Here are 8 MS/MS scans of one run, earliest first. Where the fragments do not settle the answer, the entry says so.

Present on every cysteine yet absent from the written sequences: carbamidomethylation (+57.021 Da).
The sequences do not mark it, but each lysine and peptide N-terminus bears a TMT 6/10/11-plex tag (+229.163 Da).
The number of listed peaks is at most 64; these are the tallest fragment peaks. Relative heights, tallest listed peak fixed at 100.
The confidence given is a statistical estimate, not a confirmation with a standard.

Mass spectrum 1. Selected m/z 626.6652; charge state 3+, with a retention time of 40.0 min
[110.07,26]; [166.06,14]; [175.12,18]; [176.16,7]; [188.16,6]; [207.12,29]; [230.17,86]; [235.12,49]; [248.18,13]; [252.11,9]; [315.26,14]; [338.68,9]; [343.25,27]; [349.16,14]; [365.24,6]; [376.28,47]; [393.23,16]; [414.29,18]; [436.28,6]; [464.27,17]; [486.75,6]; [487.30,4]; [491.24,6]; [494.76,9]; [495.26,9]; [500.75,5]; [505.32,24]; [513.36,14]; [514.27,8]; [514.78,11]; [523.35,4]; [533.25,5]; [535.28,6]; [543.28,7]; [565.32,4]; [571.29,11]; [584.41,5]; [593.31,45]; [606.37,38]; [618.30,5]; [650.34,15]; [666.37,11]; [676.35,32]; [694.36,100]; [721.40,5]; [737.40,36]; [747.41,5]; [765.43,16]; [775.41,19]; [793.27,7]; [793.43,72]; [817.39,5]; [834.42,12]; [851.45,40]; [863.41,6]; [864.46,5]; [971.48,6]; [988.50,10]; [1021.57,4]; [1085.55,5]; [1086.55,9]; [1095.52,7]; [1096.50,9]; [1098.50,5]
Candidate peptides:
* YAETVPHNMTEK	99%
Modifications: only the fixed ones | Explained intensity: 75% | Cleavages seen: 11 of 11 | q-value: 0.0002 | Organism: Mus musculus
Matched peaks: 110.07 imm. H | 207.12 int(PH-CO) | 230.17 cleaved tag | 235.12 int(PH) | 252.11 int(HN) | 349.16 int(PHN) | 365.24 a1 | 376.28 y1 | 393.23 b1 | 436.28 a2 | 464.27 b2 | 487.30 y2-H2O | 494.76 y6^2 | 495.26 y6^2 M+1 | 505.32 y2 | 514.27 b7^2 | 543.28 y7^2 | 565.32 a3 | 571.29 b8^2 | 593.31 b3 | 606.37 y3 | 666.37 a4 | 676.35 b4-H2O | 694.36 b4 | 737.40 y4 | 765.43 a5 | 775.41 b5-H2O | 793.43 b5 | 834.42 y5-NH3 | 851.45 y5 | 971.48 y6-NH3 | 988.50 y6 | 1085.55 y7

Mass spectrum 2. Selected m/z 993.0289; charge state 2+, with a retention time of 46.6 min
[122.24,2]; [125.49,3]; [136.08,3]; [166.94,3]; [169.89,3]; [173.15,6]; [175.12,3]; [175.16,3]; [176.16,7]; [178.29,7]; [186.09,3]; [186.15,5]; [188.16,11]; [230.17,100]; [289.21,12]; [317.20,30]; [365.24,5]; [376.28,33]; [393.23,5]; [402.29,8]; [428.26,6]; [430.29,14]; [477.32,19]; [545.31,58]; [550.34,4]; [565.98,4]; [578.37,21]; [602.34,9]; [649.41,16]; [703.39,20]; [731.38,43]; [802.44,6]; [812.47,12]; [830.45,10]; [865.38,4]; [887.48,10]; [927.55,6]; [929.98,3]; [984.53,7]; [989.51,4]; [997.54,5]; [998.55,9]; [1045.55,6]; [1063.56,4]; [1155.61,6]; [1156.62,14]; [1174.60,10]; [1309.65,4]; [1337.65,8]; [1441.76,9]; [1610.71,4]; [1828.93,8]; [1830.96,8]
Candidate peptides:
* SLDGEVGTGQYATTK	99%
Modifications: only the fixed ones | Explained intensity: 71% | Cleavages seen: 14 of 14 | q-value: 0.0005
Matched peaks: 136.08 imm. Y | 186.09 int(GQ) | 230.17 cleaved tag | 289.21 a1 | 317.20 b1 | 376.28 y1 | 402.29 a2 | 430.29 b2 | 477.32 y2 | 545.31 b3 | 578.37 y3 | 602.34 b4 | 649.41 y4 | 703.39 a5 | 731.38 b5 | 812.47 y5 | 830.45 b6 | 887.48 b7 | 984.53 p-NH3^2 | 997.54 y7 | 1045.55 b9 | 1155.61 y9

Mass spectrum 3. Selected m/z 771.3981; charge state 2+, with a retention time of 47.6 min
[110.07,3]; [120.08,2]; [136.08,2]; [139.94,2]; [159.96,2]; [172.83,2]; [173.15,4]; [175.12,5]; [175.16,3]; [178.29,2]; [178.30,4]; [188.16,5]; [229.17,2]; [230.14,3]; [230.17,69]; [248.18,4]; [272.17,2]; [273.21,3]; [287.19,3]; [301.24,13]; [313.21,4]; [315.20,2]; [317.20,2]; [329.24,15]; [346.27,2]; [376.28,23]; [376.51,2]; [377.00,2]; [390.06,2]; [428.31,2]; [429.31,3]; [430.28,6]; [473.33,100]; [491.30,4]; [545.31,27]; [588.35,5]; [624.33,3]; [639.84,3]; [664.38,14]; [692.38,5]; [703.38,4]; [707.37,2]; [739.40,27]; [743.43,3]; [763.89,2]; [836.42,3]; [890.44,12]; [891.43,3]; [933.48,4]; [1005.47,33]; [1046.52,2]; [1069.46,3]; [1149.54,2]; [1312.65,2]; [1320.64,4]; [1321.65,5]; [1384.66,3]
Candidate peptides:
* VTDFM[+15.9949]DDPK	99%
Modifications: oxidation on M5 | Explained intensity: 75% | Cleavages seen: 8 of 8 | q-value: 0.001 | Organism: Mus musculus
Matched peaks: 120.08 imm. F | 230.17 cleaved tag | 301.24 a1 | 329.24 b1 | 376.28 y1 | 430.28 b2 | 473.33 y2 | 545.31 b3 | 588.35 y3 | 664.38 a4 | 692.38 b4 | 703.38 y4 | 739.40 p-CH4SO^2 | 890.44 b6-CH4SO | 1005.47 b7-CH4SO | 1069.46 b7

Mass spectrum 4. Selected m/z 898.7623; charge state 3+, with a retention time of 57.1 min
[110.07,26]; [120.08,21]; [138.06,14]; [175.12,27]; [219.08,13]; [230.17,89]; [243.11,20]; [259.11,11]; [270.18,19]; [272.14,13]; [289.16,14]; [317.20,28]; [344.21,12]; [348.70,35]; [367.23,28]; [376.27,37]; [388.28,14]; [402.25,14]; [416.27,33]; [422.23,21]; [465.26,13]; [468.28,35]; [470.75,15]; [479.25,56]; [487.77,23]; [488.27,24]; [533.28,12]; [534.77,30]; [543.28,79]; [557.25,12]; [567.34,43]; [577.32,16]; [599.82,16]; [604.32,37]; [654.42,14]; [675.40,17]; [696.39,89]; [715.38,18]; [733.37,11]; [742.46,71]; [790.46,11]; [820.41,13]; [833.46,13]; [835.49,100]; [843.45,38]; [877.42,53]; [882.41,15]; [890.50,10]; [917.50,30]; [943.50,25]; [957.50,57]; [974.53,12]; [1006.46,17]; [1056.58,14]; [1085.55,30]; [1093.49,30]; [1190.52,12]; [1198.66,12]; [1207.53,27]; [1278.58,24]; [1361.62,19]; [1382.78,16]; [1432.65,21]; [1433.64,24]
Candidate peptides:
* HTVEFNQLAM[+15.9949]ANSEGSEAMLNR	99%
Modifications: oxidation on M10 | Explained intensity: 61% | Cleavages seen: 19 of 21 | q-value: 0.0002
Matched peaks: 110.07 imm. H | 120.08 imm. F | 175.12 y1 | 219.08 int(AM[+15.9949]) | 230.17 cleaved tag | 243.11 int(NQ) | 272.14 y2-NH3 | 289.16 y2 | 348.70 b4^2 | 367.23 b1 | 402.25 y3 | 422.23 b5^2 | 468.28 b2 | 479.25 b6^2 | 533.28 y4 | 534.77 b7-NH3^2 | 543.28 b7^2 | 567.34 b3 | 599.82 b8^2 | 604.32 y5 | 696.39 b4 | 733.37 y6 | 843.45 b5 | 877.42 y8 | 957.50 b6 | 1006.46 y9 | 1085.55 b7 | 1093.49 y10 | 1190.52 y11-NH3 | 1207.53 y11 | 1278.58 y12 | 1432.65 y14-CH4SO | 1433.64 y14-CH4SO M+1

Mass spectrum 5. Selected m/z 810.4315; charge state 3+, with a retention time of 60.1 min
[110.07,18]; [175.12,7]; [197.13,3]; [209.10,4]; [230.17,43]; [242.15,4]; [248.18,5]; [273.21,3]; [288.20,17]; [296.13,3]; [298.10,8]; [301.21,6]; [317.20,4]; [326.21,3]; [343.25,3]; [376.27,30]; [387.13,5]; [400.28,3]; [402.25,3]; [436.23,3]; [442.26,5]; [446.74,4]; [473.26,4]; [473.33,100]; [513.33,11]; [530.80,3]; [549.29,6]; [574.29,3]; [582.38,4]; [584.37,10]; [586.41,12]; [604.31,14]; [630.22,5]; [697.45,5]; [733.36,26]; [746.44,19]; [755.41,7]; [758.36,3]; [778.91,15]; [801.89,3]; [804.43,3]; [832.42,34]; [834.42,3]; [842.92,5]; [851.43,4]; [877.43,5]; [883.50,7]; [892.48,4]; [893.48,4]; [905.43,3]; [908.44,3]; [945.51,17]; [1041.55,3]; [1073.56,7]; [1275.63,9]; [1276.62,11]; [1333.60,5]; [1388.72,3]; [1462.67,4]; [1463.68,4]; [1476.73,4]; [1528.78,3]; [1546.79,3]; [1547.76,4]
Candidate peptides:
* ATSDEVLQSDLSAHCIPK	99%
Modifications: only the fixed ones | Explained intensity: 67% | Cleavages seen: 14 of 17 | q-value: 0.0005 | Organism: Mus musculus
Matched peaks: 110.07 imm. H | 209.10 int(AH) | 230.17 cleaved tag | 242.15 int(LQ) | 273.21 a1 | 296.13 int(SAH) | 298.10 int(HC) | 301.21 b1 | 376.27 y1 | 402.25 b2 | 442.26 y5^2 | 473.33 y2 | 586.41 y3 | 604.31 b4 | 733.36 b5 | 746.44 y4 | 804.43 p-H2O^3 | 832.42 b6 | 883.50 y5 | 945.51 b7 | 1073.56 b8 | 1275.63 b10 | 1276.62 b10 M+1 | 1388.72 b11 | 1528.78 b13-H2O | 1546.79 b13

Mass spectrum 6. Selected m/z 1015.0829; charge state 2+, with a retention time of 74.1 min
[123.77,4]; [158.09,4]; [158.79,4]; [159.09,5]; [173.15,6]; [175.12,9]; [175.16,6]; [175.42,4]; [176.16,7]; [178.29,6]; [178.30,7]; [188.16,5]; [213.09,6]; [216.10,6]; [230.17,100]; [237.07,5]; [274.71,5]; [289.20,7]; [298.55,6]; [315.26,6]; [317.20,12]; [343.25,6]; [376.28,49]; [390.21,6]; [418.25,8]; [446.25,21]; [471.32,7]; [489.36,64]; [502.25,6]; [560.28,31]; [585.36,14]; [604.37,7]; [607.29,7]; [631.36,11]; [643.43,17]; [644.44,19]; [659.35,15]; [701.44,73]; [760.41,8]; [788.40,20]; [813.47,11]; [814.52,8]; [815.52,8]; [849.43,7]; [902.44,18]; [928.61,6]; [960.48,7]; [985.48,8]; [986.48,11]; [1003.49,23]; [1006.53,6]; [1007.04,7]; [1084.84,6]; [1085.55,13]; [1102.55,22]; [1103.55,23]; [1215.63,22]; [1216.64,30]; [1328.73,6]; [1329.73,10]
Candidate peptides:
* SENVENTVIIPDIK	99%
Modifications: only the fixed ones | Explained intensity: 74% | Cleavages seen: 13 of 13 | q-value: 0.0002 | Organism: Mus musculus
Matched peaks: 213.09 int(PD) | 216.10 int(NT) | 230.17 cleaved tag | 289.20 a1 | 317.20 b1 | 376.28 y1 | 418.25 a2 | 446.25 b2 | 489.36 y2 | 560.28 b3 | 604.37 y3 | 631.36 a4 | 659.35 b4 | 701.44 y4 | 788.40 b5 | 814.52 y5 | 815.52 y5 M+1 | 902.44 b6 | 985.48 b7-H2O | 986.48 b7-NH3 | 1003.49 b7 | 1085.55 b8-NH3 | 1102.55 b8 | 1103.55 b8 M+1 | 1215.63 b9 | 1216.64 b9 M+1 | 1328.73 b10 | 1329.73 b10 M+1

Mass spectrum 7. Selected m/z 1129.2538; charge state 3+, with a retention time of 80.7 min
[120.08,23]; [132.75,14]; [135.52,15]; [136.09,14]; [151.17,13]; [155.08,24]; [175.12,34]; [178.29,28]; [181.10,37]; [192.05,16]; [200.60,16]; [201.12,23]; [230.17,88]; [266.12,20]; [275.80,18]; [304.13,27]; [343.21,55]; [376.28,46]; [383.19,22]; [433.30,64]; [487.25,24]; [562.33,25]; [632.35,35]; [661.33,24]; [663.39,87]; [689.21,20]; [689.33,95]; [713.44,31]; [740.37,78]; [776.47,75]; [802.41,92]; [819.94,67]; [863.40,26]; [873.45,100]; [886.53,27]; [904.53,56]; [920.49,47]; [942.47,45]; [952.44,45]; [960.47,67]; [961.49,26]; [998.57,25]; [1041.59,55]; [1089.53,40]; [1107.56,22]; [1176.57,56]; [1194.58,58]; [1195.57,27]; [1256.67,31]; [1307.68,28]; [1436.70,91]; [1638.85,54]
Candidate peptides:
* SENEIASFSLEPTLPGVESQHQITEGK	99%
Modifications: only the fixed ones | Explained intensity: 69% | Cleavages seen: 17 of 26 | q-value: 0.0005 | Organism: Mus musculus
Matched peaks: 120.08 imm. F | 155.08 int(PG) | 201.12 int(SL) | 230.17 cleaved tag | 266.12 int(QH) | 376.28 y1 | 383.19 int(PGVE) | 433.30 y2 | 562.33 y3 | 661.33 a4 | 663.39 y4 | 689.33 b4 | 776.47 y5 | 802.41 b5 | 819.94 y13^2 | 873.45 b6 | 886.53 y6-H2O | 904.53 y6 | 942.47 b7-H2O | 960.47 b7 | 1041.59 y7 | 1089.53 b8-H2O | 1107.56 b8 | 1176.57 b9-H2O | 1194.58 b9 | 1256.67 y9 | 1307.68 b10 | 1436.70 b11 | 1638.85 y13

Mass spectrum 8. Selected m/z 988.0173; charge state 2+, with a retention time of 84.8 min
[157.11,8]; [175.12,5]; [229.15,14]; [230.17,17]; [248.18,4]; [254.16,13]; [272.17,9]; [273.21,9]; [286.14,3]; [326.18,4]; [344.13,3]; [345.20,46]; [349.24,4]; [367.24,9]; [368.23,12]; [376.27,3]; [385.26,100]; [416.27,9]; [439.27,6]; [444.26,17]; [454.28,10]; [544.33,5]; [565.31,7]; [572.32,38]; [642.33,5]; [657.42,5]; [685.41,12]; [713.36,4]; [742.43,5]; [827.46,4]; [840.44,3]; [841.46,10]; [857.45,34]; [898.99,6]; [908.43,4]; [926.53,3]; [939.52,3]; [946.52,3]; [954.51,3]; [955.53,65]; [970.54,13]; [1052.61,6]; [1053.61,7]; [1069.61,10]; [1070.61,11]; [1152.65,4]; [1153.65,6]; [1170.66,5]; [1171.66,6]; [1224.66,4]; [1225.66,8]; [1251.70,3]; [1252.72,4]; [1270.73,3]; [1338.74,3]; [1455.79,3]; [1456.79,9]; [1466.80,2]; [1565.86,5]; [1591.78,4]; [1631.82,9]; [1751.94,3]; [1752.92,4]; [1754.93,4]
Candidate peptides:
* DPAEALQLPMDYVQR	70%
* GQGERATTSGAERTAPR via the M+1 peak	15%
* something else	15%
Matched peaks (first sequence): 157.11 y1-H2O | 175.12 y1 | 230.17 cleaved tag | 345.20 b1 | 565.31 y4 | 642.33 b4 | 713.36 b5 | 908.43 y7 | 954.51 b7

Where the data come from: Organisms in this study: Homo sapiens and Mus musculus. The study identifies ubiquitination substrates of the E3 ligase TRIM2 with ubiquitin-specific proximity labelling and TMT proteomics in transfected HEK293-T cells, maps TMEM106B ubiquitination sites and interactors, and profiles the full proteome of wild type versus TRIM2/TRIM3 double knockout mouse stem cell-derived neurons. Recorded for this sample: method: TMT isobaric labelling, high pH reversed-phase fractionation, nanoLC-MS/MS DDA; fraction: fraction 10. The digest was prepared with trypsin. The fragmentation method was HCD.